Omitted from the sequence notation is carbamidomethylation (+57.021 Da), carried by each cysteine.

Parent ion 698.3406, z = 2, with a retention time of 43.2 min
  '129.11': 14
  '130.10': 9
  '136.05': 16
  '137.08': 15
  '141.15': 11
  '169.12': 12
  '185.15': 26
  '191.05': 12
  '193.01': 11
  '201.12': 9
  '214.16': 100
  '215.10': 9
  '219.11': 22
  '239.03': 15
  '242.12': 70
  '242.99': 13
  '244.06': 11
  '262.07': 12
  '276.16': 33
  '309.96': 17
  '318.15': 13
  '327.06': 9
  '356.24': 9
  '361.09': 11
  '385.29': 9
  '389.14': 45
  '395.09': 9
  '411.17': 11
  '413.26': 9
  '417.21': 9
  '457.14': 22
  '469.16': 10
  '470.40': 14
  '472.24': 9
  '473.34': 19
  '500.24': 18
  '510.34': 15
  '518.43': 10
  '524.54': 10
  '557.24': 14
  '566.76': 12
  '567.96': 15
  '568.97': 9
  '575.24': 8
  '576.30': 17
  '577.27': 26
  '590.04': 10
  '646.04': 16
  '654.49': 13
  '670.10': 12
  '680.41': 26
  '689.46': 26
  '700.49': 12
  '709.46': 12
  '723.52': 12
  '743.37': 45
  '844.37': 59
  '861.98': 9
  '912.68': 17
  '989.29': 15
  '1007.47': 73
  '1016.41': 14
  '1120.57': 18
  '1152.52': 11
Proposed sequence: AGFLYTGEGDTVR(+10), 99%
Modified residues: a heavy SILAC label on R13
Formula: C55[13C]6H92N12[15N]4O21
Error: -2.8 ppm
Matched intensity: 33%
Backbone bonds with an ion: 9 of 12
Protein match: E3 ubiquitin-protein ligase XIAP (XIAP, P98170)
Protein positions: 50-62
Species: Homo sapiens
Measured neutral mass: 1394.667 Da
Explained peaks:
* 1007.47 = y9
* 844.37 = y8
* 389.14 = b4
* 743.37 = y7
* 276.16 = b3
* 689.46 = p-H2O++
* 185.15 = y1
* 1120.57 = y10
* 500.24 = y4
* 136.05 = imm. Y
* 557.24 = y5
* 129.11 = b2
* 385.29 = y3

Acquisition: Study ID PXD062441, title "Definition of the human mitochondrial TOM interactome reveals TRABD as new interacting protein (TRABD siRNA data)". Sampled organism(s): Homo sapiens. Conditions of this sample: strain: HEK293 Flp-In T-REx; material: whole cell lysate; medium: SILAC DMEM high glucose with 10% dialyzed FBS; time: 72 h after siRNA transfection; silac mix: TRABD siRNA versus non-targeting siRNA. Protein digestion was performed with trypsin. Instrument used: Orbitrap Ascend. Fragmentation used: HCD. Fragment m/z values are accurate only to about 0.5.